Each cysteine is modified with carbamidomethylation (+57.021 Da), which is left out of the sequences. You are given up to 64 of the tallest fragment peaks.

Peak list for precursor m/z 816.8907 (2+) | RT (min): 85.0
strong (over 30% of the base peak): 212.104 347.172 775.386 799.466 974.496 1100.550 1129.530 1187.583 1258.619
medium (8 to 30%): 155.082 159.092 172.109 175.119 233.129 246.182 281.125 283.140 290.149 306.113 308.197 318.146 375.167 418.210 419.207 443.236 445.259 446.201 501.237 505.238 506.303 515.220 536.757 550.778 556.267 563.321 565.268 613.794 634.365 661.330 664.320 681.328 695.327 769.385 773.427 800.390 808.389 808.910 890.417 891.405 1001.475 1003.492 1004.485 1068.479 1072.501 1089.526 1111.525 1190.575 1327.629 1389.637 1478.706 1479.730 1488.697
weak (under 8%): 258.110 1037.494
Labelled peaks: y1 +R 175.119; y4 +NGP 443.236; y7 +AFN 775.386; y8 +D 890.417; y9 +L 1003.492; y10 +P 1100.550; y10^2+ 550.778; y11 +S 1187.583; y12 +A 1258.619; y14 +GY 1478.706; b2 +GP 155.082; b3 +G 212.104; b4 +Y 375.167; b5 +A 446.201; a4 347.172; a5 418.210; internal-PGY 318.146
What it could be:
#1 GPGYASPLDAFNNGPR: 99%
Elemental formula: C72H105N21O23; Calculated monoisotopic mass: 1631.7692 Da; Error: -1.5 ppm; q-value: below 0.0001

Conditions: Sample species: Bombyx mori. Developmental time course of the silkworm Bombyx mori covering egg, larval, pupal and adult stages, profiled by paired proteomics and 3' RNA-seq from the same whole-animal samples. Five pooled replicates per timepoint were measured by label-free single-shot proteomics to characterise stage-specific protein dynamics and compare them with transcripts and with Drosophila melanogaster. Recorded for this sample: material: whole animal; time: pupa, day 3 post-pupation; stage: pupa. Enzyme: trypsin. Precursors were fragmented using HCD; instrument: Orbitrap Exploris 480.